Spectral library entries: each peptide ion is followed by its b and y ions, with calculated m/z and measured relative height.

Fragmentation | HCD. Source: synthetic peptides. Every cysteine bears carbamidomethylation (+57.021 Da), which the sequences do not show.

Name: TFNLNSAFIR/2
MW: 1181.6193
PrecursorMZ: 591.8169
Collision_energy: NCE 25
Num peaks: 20
175.119 8 y1
249.123 41 b2
288.203 5 y2
363.166 26 b3
410.737 1 y7(2+)
435.271 9 y3
467.759 9 y8(2+)
476.250 9 b4
506.309 11 y4
541.293 7 y9(2+)
590.293 3 b5
593.341 25 y5
677.325 1 b6
707.383 64 y6
748.362 1 b7
820.468 31 y7
895.431 1 b8
934.510 100 y8
1008.515 1 b9
1081.579 1 y9

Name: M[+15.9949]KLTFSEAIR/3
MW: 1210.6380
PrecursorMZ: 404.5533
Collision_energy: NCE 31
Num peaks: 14
175.119 53 y1
180.124 1 y3(2+)
245.638 1 b4(2+)
276.138 13 b2
288.161 4 y5(2+)
288.203 27 y2
359.240 100 y3
389.222 11 b3
488.283 68 y4
490.269 21 b4
575.315 94 y5
637.338 7 b5
722.383 7 y6
823.431 2 y7

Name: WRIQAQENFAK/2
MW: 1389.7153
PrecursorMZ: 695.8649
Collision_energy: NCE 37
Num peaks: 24
147.113 75 y1
218.150 69 y2
328.187 9 b5(2+)
343.188 27 b2
365.218 24 y3
392.217 14 b6(2+)
456.272 10 b3
456.738 14 b7(2+)
479.261 15 y4
513.759 7 b8(2+)
584.330 40 b4
587.294 17 b9(2+)
602.825 1 y10(2+)
608.304 6 y5
655.367 35 b5
736.362 2 y6
783.426 50 b6
807.400 7 y7
912.469 63 b7
935.458 2 y8
1026.512 100 b8
1048.542 5 y9
1173.580 17 b9
1244.617 11 b10

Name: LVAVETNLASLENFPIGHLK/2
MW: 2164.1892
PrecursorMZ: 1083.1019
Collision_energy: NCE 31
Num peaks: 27
147.113 10 y1
213.160 60 b2
260.197 11 y2
284.197 94 b3
383.265 17 b4
397.256 13 y3
454.277 34 y4
512.308 14 b5
567.361 5 y5
613.356 8 b6
664.414 100 y6
727.398 11 b7
811.482 21 y7
840.483 18 b8
911.520 4 b9
925.525 28 y8
977.026 5 y18(2+)
998.552 5 b10
1054.568 30 y9
1167.652 27 y10
1254.684 78 y11
1325.721 88 y12
1438.805 21 y13
1501.790 5 b14
1552.848 18 y14
1653.896 25 y15
1782.938 18 y16